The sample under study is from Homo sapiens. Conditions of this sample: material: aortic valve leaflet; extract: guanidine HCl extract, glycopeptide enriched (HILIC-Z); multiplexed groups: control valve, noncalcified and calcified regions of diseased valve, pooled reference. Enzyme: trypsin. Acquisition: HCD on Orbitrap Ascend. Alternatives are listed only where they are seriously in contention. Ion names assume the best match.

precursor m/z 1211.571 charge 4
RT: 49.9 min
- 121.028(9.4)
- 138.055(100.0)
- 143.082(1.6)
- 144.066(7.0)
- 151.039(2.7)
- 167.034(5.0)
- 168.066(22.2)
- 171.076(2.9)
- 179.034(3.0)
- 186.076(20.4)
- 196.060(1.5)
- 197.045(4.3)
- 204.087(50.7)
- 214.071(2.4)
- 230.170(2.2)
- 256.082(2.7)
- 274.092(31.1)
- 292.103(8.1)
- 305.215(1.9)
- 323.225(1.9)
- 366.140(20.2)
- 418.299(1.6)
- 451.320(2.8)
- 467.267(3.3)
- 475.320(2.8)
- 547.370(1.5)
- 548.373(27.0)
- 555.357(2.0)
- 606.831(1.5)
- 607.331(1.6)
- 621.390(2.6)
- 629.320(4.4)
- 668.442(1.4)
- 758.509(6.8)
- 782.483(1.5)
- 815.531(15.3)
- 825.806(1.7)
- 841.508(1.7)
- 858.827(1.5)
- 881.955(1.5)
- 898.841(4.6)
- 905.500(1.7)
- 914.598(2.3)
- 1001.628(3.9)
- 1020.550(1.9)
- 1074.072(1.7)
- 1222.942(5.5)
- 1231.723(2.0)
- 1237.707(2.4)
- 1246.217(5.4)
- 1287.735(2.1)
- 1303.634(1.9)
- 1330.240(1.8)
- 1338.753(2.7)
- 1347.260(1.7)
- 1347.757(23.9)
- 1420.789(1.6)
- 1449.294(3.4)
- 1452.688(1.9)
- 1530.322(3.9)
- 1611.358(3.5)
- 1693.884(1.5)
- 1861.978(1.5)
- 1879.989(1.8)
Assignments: {"y1": 451.320, "y2": 548.373, "y4": 758.509, "y5": 815.531, "y6": 914.598, "y7": 1001.628, "y9": 1231.723, "b1": 418.299, "b2": 555.357, "b3": 668.442, "b4": 782.483, "HexNAc fragment oxonium": 138.055, "HexNAc fragment oxonium": 144.066, "HexNAc-2H2O oxonium": 168.066, "HexNAc-H2O oxonium": 186.076, "HexNAc oxonium": 204.087, "NeuAc-H2O oxonium": 274.092, "NeuAc oxonium": 292.103, "HexHexNAc oxonium": 366.140, "Y1+++": 898.841, "Y3+++": 1020.550, "Y0++": 1246.217, "Y1++": 1347.757, "Y1+Fuc++": 1420.789, "Y2++": 1449.294, "Y3++": 1530.322, "Y4++": 1611.358, "cleaved tag": 305.215}
Putative peptide: [TMTpro]-LHINHNN[Glycan:HexNAc4Hex5Fuc1NeuAc2]LTESVGPLPK[TMTpro] via the M+1 peak, strong, 90%
Mods: a TMTpro tag on the N-terminus, an N-glycan of composition HexNAc4Hex5Fuc1NeuAc2 on N7 and a TMTpro tag on K17
Theoretical neutral mass: 4841.2507 Da
Explained intensity: 80%
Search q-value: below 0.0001
Source protein: Lumican (LUM, P51884)
Protein's organism: Homo sapiens
Neutral mass: 4842.255 Da (M+1 peak)
Order not fixed by the main ion series: H5-L8, T9-E10, P14-L15